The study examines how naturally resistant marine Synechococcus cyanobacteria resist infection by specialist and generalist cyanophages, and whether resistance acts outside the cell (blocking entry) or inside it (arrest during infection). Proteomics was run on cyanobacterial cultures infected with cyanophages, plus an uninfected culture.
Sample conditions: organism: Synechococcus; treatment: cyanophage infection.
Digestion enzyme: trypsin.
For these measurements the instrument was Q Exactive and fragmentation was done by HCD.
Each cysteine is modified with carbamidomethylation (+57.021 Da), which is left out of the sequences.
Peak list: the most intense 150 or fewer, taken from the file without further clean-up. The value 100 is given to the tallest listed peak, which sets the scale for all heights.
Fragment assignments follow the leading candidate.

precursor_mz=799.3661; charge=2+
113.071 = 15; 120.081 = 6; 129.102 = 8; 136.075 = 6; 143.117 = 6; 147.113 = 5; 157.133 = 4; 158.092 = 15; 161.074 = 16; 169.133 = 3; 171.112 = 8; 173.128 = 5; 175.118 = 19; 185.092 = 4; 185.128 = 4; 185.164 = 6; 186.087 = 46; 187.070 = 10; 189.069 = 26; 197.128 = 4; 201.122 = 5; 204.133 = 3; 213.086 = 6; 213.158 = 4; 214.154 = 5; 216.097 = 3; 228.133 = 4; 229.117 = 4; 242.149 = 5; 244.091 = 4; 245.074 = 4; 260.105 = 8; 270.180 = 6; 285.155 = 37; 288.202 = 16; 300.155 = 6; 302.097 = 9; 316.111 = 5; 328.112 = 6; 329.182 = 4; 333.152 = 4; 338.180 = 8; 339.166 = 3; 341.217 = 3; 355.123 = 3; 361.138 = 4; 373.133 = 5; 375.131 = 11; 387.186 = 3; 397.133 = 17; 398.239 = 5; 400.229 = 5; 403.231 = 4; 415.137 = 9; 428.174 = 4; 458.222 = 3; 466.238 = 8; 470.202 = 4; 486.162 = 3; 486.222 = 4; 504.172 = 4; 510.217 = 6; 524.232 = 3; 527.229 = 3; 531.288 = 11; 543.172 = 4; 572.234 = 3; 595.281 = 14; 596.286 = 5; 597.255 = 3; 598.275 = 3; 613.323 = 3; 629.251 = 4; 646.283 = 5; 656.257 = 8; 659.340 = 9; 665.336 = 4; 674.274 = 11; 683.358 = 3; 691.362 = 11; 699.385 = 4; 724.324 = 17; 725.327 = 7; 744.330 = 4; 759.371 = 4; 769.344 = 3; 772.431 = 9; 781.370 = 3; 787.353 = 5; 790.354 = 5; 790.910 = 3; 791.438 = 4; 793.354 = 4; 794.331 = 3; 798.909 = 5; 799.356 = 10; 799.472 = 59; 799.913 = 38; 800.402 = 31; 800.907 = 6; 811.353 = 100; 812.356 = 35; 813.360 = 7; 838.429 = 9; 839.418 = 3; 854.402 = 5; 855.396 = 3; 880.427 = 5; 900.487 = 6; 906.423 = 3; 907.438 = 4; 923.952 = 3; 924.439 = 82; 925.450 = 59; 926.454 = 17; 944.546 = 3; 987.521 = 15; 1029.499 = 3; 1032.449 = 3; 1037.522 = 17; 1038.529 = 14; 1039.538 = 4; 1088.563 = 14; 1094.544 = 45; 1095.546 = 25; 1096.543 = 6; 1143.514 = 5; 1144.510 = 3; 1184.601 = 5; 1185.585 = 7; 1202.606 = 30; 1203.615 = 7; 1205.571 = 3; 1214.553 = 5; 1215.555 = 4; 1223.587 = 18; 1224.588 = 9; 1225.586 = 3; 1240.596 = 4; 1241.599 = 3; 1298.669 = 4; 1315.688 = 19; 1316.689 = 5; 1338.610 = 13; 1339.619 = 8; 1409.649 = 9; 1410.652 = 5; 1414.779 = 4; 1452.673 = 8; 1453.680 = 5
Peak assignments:
175.118,y1 +R
338.180,y2 +Y
466.238,y3 +Q
595.281,y4 +E
724.324,y5 +E
811.353,y6 +S
924.439,y7 +I
1037.522,y8 +L
1094.544,y9 +G
1223.587,y10 +E
1338.610,y11 +D
1409.649,y12 +A
189.069,b2 +GM
260.105,b3 +A
375.131,b4 +D
504.172,b5 +E
674.274,b7 +GL
158.092,y1-NH3
794.331,y6-NH3
906.423,y7-H2O
1205.571,y10-H2O
486.162,b5-H2O
161.074,a2
646.283,a7
790.354,precursor-H2O 2+
799.356,precursor 2+
143.117,GL-CO internal
171.112,GL internal
173.128,IS-CO internal
187.070,AD internal
201.122,IS internal
245.074,DE internal
300.155,EGL internal
302.097,DEG internal
316.111,ADE internal
373.133,ADEG internal
136.075,Imm-Y
596.286,y4 isotope
725.327,y5 isotope
812.356,y6 isotope
813.360,y6 2nd isotope
925.450,y7 isotope
926.454,y7 2nd isotope
1038.529,y8 isotope
1039.538,y8 2nd isotope
1095.546,y9 isotope
1096.543,y9 2nd isotope
1224.588,y10 isotope
1225.586,y10 2nd isotope
1339.619,y11 isotope
1410.652,y12 isotope
Match: GMADEGLISEEQYR
P(correct): 90%
Elemental formula: C66H104N18O26S | Precursor mass error: +5.4 ppm | Intensity explained: 50% | Backbone bonds with an ion: 12 of 13 | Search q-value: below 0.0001 | Observed mass: 1596.718 Da | Stretches of unproven order: G1-M2